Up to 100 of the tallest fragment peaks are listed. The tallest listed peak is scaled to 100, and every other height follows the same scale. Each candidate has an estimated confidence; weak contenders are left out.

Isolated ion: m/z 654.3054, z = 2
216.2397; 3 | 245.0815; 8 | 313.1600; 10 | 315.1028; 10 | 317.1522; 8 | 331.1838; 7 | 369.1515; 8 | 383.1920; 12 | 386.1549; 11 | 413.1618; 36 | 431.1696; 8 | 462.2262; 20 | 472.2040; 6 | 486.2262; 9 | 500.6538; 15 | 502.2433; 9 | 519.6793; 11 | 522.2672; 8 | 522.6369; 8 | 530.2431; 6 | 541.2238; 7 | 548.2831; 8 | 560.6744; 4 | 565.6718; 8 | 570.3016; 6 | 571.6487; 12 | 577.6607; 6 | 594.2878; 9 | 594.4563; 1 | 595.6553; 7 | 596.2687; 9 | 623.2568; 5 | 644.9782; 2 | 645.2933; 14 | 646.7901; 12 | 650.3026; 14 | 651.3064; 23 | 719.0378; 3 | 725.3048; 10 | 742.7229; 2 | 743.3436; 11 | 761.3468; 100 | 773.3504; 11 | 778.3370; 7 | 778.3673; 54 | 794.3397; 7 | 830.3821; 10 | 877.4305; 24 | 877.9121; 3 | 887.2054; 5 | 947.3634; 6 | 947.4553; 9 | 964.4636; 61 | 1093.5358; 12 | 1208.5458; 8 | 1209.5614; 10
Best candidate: VDESVQTSSNNK
Reliability: near certain
PTMs: none
Calculated monoisotopic mass: 1306.6001 Da
Share of listed intensity explained: 52%
Backbone bonds with an ion: 6 of 11
Taxon: Bos taurus
Observed mass: 1306.596 Da
Identified fragments:
  413.16 b4-H2O
  431.17 b4
  462.23 y4
  502.24 a5
  530.24 b5
  596.27 y11-NH3^2+
  645.29 precursor-H2O^2+
  650.30 y6
  761.35 y7-NH3
  778.37 y7
  877.43 y8
  947.46 y9-NH3
  964.46 y9
  1208.55 y11

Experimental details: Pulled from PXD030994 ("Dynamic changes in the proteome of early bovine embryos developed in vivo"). The sample comes from Bos taurus. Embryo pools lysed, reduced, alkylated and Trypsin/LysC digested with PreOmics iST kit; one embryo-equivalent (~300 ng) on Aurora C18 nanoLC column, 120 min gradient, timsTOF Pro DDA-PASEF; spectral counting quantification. The sample: strain: Holstein (donor dams); material: pooled embryos; setting: developed in vivo; time: blastocyst. For digestion, trypsin was used. Instrument used: timsTOF Pro.